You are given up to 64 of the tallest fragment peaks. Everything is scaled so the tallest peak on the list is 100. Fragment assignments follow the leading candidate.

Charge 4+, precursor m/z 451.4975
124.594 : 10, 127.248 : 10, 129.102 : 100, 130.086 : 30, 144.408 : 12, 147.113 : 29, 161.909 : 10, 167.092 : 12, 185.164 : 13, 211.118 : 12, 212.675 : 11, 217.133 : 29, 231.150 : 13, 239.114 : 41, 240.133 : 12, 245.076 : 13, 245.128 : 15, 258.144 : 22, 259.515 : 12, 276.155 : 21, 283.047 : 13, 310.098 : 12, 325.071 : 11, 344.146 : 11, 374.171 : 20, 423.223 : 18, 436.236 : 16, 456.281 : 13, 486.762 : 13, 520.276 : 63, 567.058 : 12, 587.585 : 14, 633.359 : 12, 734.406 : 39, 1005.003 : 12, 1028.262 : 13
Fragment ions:
129.102 → y1-H2O
130.086 → y1-NH3
147.113 → y1
258.144 → y2-H2O
276.155 → y2
344.146 → int. VDE
374.171 → int. PFE
423.223 → y3
436.236 → y7++
456.281 → b4
486.762 → y8++
520.276 → y4
633.359 → y5
734.406 → y6
Call: LKVDEFVTHTLPFEK (secure, 99%)
Mods: none; Molecular formula: C85H131N19O24; Theoretical neutral mass: 1801.9614 Da; Precursor error: -0.3 ppm; Explained intensity: 57%; Bonds covered: 9 of 14; Neutral mass: 1801.961 Da

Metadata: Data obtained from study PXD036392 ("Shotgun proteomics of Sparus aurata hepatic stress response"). Taxon: Sparus aurata. Sample details: material: liver; trial: overcrowding; time: 54 days. Digestion of the proteins employed trypsin. Measured on Q Exactive.